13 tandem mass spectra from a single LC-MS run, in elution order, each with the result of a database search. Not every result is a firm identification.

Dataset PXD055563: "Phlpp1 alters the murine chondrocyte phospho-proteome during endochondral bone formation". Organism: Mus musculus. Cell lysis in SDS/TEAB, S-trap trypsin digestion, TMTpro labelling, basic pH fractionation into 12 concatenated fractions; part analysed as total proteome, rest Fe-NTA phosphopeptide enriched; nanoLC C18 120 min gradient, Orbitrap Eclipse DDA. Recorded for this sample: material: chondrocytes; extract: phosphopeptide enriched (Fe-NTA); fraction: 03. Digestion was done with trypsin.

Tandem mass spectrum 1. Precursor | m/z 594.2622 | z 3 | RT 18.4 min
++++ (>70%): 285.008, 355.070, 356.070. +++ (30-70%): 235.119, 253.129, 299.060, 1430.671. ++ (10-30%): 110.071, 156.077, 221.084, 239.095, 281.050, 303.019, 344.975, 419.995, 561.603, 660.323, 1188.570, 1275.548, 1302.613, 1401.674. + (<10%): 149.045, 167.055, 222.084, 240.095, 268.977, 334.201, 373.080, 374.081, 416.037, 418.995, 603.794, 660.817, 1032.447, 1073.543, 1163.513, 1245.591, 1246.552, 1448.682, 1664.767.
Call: [TMTpro]-RHS[Phospho]YENDGGQPH - near certain, 99%
Modified residues: a TMTpro tag on the N-terminus and phosphorylation on S3
Theoretical neutral mass: 1779.7651 Da
Explained intensity: 29%
Cleavages seen: 2 of 11
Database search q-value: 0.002
Specificity: one end was not made by the enzyme
Labelled peaks: 253.129: y2+, 1430.671: b10-H3PO4+, 235.119: y2-H2O+, 1302.613: b9-H3PO4+, 156.077: y1+, 1188.570: b7-H3PO4+, 561.603: p-H3PO4+++, 110.071: imm(H), 334.201: b3-H3PO4++, 1245.591: b8-H3PO4+, 1073.543: b6-H3PO4+

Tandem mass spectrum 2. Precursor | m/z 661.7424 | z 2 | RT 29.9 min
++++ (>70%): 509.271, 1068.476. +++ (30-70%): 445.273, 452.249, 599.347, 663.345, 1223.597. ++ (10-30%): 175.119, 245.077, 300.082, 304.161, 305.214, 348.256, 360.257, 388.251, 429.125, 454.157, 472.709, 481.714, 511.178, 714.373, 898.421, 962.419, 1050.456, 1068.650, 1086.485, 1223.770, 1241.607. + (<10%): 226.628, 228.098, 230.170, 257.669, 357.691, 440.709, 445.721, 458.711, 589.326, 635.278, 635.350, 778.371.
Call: [TMTpro]-M[Oxidation]GPGDS[Phospho]DED - near certain, 99%
Modified residues: a TMTpro tag on the N-terminus, oxidation on M1 and phosphorylation on S6
Theoretical neutral mass: 1321.4706 Da
Explained intensity: 40%
Cleavages seen: 4 of 8
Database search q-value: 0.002
Specificity: one end was not made by the enzyme
Labelled peaks: 509.271: b2+, 452.249: b1+, 663.345: b4+, 599.347: b4-CH4SO+, 445.273: b2-CH4SO+, 245.077: y2-H2O+, 305.214: whole tag, 962.419: b7-H3PO4+, 714.373: b5-CH4SO+, 778.371: b5+, 635.350: a4+

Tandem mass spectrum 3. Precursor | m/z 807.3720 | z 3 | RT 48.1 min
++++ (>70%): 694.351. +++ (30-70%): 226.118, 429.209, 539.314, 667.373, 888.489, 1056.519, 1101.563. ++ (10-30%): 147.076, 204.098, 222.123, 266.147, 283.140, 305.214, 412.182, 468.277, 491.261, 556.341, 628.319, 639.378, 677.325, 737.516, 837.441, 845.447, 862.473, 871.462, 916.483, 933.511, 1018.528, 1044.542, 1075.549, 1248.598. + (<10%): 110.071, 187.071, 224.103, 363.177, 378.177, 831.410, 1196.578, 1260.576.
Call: [TMTpro]-YAQTS[Phospho]PQGM[Oxidation]PQHPPAPQGQ - very likely, 90%; or [TMTpro]-YAQT[Phospho]SPQGM[Oxidation]PQHPPAPQGQ - long shot, 10%
Modified residues: a TMTpro tag on the N-terminus, phosphorylation on S5 and oxidation on M9
Theoretical neutral mass: 2419.0953 Da
Explained intensity: 69%
Cleavages seen: 10 of 18
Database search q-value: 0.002
Specificity: one end was not made by the enzyme
Labelled peaks for the first candidate: 694.351: y7+, 667.373: b3+, 429.209: y4+, 539.314: b2+, 1056.519: y10+, 226.118: int(PQ), 468.277: b1+, 837.441: b5-H3PO4+, 628.319: int(PQHPPA), 491.261: int(PPAPQ), 677.325: y7-NH3+, 283.140: int(PQG), 266.147: int(PPA), 147.076: y1+, 204.098: y2+, 412.182: y4-NH3+, 305.214: whole tag, 639.378: a3+, 1196.578: y12-CH4SO+, 187.071: y2-NH3+, 110.071: imm(H), 363.177: int(PQH), 831.410: y8+, 1260.576: y12+

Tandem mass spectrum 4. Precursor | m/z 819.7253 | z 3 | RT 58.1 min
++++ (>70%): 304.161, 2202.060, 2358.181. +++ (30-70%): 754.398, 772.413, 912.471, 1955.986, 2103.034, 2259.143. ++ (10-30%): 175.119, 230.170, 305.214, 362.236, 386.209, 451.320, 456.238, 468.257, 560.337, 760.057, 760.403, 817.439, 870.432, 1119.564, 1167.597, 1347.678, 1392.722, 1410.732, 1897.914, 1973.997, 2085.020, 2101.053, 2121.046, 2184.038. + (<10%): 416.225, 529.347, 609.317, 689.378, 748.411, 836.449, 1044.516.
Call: [TMTpro]-ETAGSTN[Deamidated]S[Phospho]RPSIPVEESPGR isolated at M+1 - toss-up, 55%; or [TMTpro]-GC[Carbamidomethyl]GGGS[Phospho]DGSGGAPVSARARAPAR isolated at M+2 - long shot, 5%
Labelled peaks for the first candidate: 175.119: y1+, 1167.597: y11+, 870.432: y8+, 2184.038: b19-H3PO4+, 305.214: whole tag, 1392.722: y13-H3PO4+, 416.225: y4+

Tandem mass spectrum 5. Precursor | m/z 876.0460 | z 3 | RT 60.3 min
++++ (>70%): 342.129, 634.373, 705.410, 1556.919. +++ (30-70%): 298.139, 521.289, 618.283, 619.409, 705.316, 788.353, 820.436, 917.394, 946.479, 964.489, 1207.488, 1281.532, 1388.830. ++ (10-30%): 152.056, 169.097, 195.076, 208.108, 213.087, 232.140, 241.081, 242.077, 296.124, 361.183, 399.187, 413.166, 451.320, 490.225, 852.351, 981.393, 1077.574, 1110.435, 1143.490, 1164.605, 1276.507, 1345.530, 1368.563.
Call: [TMTpro]-TDLAN[Deamidated]GS[Phospho]LSSSPEEM[Oxidation]SGAEEGR isolated at M+1 - very likely, 90%
Modified residues: a TMTpro tag on the N-terminus, deamidation on N5, phosphorylation on S7 and oxidation on M15
Theoretical neutral mass: 2624.1121 Da
Explained intensity: 51%
Cleavages seen: 13 of 21
Labelled peaks: 705.410: b4+, 634.373: b3+, 521.289: b2+, 705.316: y7+, 820.436: b5+, 946.479: b7-H3PO4+, 917.394: y9-CH4SO+, 1207.488: y11+, 788.353: y8-CH4SO+, 618.283: y6+, 232.140: y2+, 361.183: y3+, 981.393: y9+, 1143.490: y11-CH4SO+, 852.351: y8+, 490.225: y4+, 1110.435: y10+, 1276.507: y12-H2O+

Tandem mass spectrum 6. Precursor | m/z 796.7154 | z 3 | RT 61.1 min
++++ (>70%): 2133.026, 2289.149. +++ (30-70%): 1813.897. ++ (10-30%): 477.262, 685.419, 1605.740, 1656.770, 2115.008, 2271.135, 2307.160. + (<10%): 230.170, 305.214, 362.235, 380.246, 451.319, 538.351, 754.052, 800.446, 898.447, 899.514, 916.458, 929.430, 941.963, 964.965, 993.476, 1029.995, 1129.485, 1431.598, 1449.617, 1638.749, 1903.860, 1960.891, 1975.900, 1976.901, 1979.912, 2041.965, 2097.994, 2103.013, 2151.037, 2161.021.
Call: [TMTpro]-GN[Deamidated]GS[Phospho]GGSRENSTVDFSK[TMTpro] - very likely, 90%
Modified residues: a TMTpro tag on the N-terminus, deamidation on N2, phosphorylation on S4 and a TMTpro tag on K17
Theoretical neutral mass: 2387.1251 Da
Explained intensity: 24%
Cleavages seen: 7 of 16
Labelled peaks: 1813.897: y15-H3PO4+, 477.262: b2+, 1605.740: b14-H3PO4+, 685.419: y3+, 800.446: y4+, 538.351: y2+, 451.319: y1+, 305.214: whole tag, 964.965: y16-H3PO4++, 362.235: b1+, 899.514: y5+

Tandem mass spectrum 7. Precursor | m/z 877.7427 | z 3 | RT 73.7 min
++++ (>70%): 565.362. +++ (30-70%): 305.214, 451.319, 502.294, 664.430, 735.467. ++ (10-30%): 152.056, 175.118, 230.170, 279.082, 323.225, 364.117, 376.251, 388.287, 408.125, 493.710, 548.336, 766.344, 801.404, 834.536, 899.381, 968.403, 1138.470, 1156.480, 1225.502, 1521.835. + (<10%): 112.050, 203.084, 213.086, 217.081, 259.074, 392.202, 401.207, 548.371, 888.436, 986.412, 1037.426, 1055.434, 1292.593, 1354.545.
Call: [TMTpro]-C[Trioxidation]GSPSDSSTSEMM[Oxidation]EVAVNK[TMTpro] - long shot, 20%; or [TMTpro]-C[Trioxidation]GSPSDSSTSEM[Oxidation]MEVAVNK[TMTpro] - long shot, 15%
Labelled peaks for the first candidate: 565.362: y2+, 451.319: y1+, 664.430: y3+, 735.467: y4+, 305.214: whole tag, 899.381: b6+, 834.536: y5+, 1156.480: b9-H2O+, 279.082: int(MM[Oxidation]), 408.125: int(EMM[Oxidation]), 548.336: y2-NH3+, 217.081: int(SE), 986.412: b7+, 1055.434: b8-H2O+

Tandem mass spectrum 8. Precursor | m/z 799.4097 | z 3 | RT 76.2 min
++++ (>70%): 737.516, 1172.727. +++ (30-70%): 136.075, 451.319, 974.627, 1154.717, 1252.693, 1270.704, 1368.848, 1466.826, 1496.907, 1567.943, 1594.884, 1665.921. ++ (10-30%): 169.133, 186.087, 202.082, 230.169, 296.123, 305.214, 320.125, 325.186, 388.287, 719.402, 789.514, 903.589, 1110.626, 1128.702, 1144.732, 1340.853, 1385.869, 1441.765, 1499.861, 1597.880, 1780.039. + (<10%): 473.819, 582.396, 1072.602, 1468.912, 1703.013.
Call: [TMTpro]-K[TMTpro]PS[Phospho]APTPVQAYGQSNY - near certain, 98%
Modified residues: a TMTpro tag on the N-terminus, a TMTpro tag on K1 and phosphorylation on S3
Theoretical neutral mass: 2395.2070 Da
Explained intensity: 68%
Cleavages seen: 7 of 15
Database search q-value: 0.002
Specificity: one end was not made by the enzyme
Labelled peaks: 1172.727: b6-H3PO4+, 737.516: b1+, 1368.848: b8-H3PO4+, 1496.907: b9-H3PO4+, 974.627: b4-H3PO4+, 1567.943: b10-H3PO4+, 136.075: imm(Y), 1252.693: b6-H2O+, 1270.704: b6+, 1466.826: b8+, 1665.921: b10+, 1594.884: b9+, 325.186: int(PVQ), 903.589: b3-H3PO4+, 305.214: whole tag, 202.082: int(SN), 186.087: int(GQ), 296.123: y2+, 1072.602: b4+

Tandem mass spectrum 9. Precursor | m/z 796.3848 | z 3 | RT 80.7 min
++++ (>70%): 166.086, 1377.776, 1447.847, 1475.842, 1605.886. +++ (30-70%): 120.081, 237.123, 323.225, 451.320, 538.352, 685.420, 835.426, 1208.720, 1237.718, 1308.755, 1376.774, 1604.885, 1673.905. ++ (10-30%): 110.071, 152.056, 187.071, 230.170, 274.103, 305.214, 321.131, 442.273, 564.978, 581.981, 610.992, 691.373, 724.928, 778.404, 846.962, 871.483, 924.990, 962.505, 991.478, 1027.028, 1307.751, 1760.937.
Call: [TMTpro]-AWESGSS[Phospho]PAEEGEFSK[TMTpro] isolated at M+1 - likely, 70%; or [TMTpro]-AWESGS[Phospho]SPAEEGEFSK[TMTpro] isolated at M+1 - long shot, 15%
Labelled peaks for the first candidate: 451.320: y1+, 120.081: imm(F), 538.352: y2+, 685.420: y3+, 835.426: b5+, 305.214: whole tag, 991.478: b7-H3PO4+, 691.373: b3+, 871.483: y5+, 274.103: int(ESG), 778.404: b4+

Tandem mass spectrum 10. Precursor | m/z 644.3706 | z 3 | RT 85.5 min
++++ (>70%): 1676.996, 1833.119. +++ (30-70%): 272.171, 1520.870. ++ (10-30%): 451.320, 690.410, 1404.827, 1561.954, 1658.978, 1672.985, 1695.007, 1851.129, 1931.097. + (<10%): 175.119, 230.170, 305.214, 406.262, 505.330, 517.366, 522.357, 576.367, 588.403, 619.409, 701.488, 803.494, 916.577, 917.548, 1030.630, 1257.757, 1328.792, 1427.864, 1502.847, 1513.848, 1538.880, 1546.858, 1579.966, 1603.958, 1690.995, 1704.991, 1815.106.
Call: [TMTpro]-VLALVVAGLY[Phospho]C[Carbamidomethyl]VLR isolated at M+1 - long shot, 25%; or [TMTpro]-PIRAMSQDRVLSPR isolated at M+1 - long shot, 15%
Labelled peaks for the first candidate: 588.403: b3+, 175.119: y1+, 305.214: whole tag, 701.488: b4+, 517.366: b2+

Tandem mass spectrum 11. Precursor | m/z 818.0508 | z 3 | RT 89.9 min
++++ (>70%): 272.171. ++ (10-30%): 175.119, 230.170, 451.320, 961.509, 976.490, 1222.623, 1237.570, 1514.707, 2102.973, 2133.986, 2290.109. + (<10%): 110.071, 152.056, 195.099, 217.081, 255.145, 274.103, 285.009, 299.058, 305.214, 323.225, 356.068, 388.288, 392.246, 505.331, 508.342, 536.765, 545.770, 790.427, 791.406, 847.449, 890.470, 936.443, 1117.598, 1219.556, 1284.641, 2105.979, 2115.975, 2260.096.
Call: [TMTpro]-SLST[Phospho]N[Deamidated]GENM[Oxidation]GVAVQYLDPR - very likely, 85%
Modified residues: a TMTpro tag on the N-terminus, phosphorylation on T4, deamidation on N5 and oxidation on M9
Theoretical neutral mass: 2451.1314 Da
Explained intensity: 47%
Cleavages seen: 8 of 18
Labelled peaks: 272.171: y2+, 961.509: y8+, 175.119: y1+, 976.490: b7-H3PO4+, 1237.570: b9-H3PO4+, 790.427: b5-H3PO4+, 305.214: whole tag, 1117.598: y10+, 890.470: y7+, 847.449: b6-H3PO4+, 255.145: y2-NH3+, 505.331: b2+, 392.246: b1+, 791.406: y6+

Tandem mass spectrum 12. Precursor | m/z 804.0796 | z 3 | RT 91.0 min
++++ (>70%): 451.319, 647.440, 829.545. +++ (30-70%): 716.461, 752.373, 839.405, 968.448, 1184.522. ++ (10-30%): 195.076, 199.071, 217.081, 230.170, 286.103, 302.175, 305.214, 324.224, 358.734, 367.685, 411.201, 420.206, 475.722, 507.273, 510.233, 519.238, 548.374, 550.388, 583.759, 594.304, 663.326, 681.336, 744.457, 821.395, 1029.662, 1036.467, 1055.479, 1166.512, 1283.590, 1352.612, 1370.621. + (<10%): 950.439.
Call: [TMTpro]-SDSSASESEVSLLS[Phospho]PVK[TMTpro] - near certain, 99%
Modified residues: a TMTpro tag on the N-terminus, phosphorylation on S14 and a TMTpro tag on K17
Theoretical neutral mass: 2409.2173 Da
Explained intensity: 77%
Cleavages seen: 13 of 16
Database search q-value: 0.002
Specificity: one end was not made by the enzyme
Labelled peaks: 451.319: y1+, 647.440: y3+, 829.545: y5-H3PO4+, 752.373: b5+, 1184.522: b9+, 716.461: y4-H3PO4+, 968.448: b7+, 839.405: b6+, 550.388: y2+, 217.081: int(SE), 681.336: b4+, 1055.479: b8+, 1352.612: b11-H2O+, 821.395: b6-H2O+, 1029.662: y7-H3PO4+, 199.071: int(SE-H2O), 358.734: y4-H3PO4++, 663.326: b4-H2O+, 305.214: whole tag, 507.273: b2+, 1283.590: b10+, 594.304: b3+, 324.224: y3++, 1166.512: b9-H2O+, 1370.621: b11+, 950.439: b7-H2O+

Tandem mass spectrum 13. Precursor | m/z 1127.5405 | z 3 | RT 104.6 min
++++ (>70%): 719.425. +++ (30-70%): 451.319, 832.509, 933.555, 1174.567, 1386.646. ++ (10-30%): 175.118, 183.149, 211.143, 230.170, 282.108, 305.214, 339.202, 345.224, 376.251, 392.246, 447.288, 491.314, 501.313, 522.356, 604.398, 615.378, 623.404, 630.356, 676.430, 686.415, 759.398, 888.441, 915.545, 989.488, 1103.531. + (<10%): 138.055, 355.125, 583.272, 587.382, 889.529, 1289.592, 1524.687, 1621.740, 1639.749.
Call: [TMTpro]-SVIDITPLQEDQPSS[Phospho]PDANTEEEGVGLR - likely, 80%; or [TMTpro]-SVIDITPLQEDQPS[Phospho]SPDANTEEEGVGLR - long shot, 15%
Labelled peaks for the first candidate: 719.425: b4+, 933.555: b6+, 1174.567: y11+, 832.509: b5+, 1386.646: y13+, 501.313: y5+, 491.314: b2+, 392.246: b1+, 604.398: b3+, 1103.531: y10+, 345.224: y3+, 630.356: y6+, 915.545: b6-H2O+, 175.118: y1+, 759.398: y7+, 339.202: int(PLQ), 305.214: whole tag, 989.488: y9+, 888.441: y8+, 211.143: int(PL), 183.149: int(PL-CO), 583.272: int(PLQED), 1639.749: y16-H3PO4+, 1289.592: y12+